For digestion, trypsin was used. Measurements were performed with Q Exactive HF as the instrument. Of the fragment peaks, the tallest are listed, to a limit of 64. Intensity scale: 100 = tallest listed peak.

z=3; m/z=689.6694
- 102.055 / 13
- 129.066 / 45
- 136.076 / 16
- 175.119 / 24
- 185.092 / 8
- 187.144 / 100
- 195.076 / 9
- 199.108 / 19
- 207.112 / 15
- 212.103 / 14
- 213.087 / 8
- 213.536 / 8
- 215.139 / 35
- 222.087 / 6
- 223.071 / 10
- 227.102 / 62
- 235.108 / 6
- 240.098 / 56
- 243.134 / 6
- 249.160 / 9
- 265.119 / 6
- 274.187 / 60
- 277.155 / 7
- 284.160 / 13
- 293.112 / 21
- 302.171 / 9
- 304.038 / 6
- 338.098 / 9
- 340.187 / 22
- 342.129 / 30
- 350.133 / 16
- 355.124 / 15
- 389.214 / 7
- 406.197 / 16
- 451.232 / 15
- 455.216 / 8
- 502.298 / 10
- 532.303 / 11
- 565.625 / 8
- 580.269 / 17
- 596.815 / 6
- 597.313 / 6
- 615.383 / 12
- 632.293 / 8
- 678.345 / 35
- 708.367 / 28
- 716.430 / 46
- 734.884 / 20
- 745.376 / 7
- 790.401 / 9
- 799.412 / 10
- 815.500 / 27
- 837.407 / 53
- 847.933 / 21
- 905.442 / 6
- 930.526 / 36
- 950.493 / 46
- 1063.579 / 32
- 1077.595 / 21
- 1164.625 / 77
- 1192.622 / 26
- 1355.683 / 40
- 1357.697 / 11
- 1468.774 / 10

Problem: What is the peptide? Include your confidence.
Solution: {"EQDPEIYELIEKEFER": 0.99}

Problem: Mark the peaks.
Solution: 102.055 a1 | 136.076 immonium Y | 175.119 y1 | 240.098 b2-H2O | 340.187 internal PEI | 342.129 internal DPE | 355.124 b3-H2O | 406.197 internal EIY | 451.232 y3 | 455.216 internal DPEI | 565.625 y13+++ | 580.269 y4 | 596.815 y9++ | 597.313 y9++ iso1 | 632.293 internal PEIYE | 678.345 y10++ | 708.367 y5 | 734.884 y11++ | 745.376 internal PEIYEL | 790.401 y12-H2O++ | 799.412 y12++ | 837.407 y6 | 847.933 y13++ | 905.442 y14++ | 950.493 y7 | 1063.579 y8 | 1192.622 y9 | 1355.683 y10 | 1468.774 y11
Probable second peptide in the scan: TLSFDVTILDVR/2 at m/z 689.88, with 215.139 b2 | 274.187 y2 | 302.171 b3 | 389.214 y3 | 502.298 y4 | 615.383 y5 | 716.430 y6 | 815.500 y7 | 930.526 y8 | 1077.595 y9 | 1164.625 y10